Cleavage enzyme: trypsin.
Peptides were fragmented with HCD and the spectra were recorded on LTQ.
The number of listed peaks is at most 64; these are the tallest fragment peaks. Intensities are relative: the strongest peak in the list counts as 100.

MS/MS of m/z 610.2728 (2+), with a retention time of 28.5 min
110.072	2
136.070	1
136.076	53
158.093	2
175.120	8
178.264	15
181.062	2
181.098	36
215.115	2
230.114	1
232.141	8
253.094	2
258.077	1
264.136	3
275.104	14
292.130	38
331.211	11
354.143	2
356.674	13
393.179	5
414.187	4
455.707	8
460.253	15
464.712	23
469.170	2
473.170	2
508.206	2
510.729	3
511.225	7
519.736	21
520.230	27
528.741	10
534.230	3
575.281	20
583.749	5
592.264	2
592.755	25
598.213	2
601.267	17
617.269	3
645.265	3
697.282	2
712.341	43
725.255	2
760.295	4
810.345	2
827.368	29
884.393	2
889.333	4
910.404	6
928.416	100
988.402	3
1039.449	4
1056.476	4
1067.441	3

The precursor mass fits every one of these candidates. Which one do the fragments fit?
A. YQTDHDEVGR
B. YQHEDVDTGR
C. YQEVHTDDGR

A fits best.

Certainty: 99%
Fragment matches: 928.42 -> y8; 136.08 -> Y immonium; 712.34 -> y6; 292.13 -> b2; 827.37 -> y7; 520.23 -> y9-NH3²⁺; 464.71 -> y8²⁺; 519.74 -> y9-H2O²⁺; 575.28 -> y5; 601.27 -> p-H2O²⁺; 460.25 -> y4; 275.10 -> b2-NH3; 356.67 -> y6²⁺; 331.21 -> y3; 528.74 -> y9²⁺; 232.14 -> y2; 175.12 -> y1; 455.71 -> y8-H2O²⁺; 910.40 -> y8-H2O; 393.18 -> b3; 760.30 -> b6; 1056.48 -> y9; 889.33 -> b7; 414.19 -> y7²⁺; 1039.45 -> y9-NH3; 988.40 -> b8; 645.27 -> b5; 264.14 -> a2; 617.27 -> a5; 508.21 -> b4; 110.07 -> H immonium; 158.09 -> y1-NH3; 354.14 -> internal TDH; 469.17 -> internal TDHD; 253.09 -> internal DH; 810.35 -> y7-NH3; 215.12 -> y2-NH3; 230.11 -> internal QT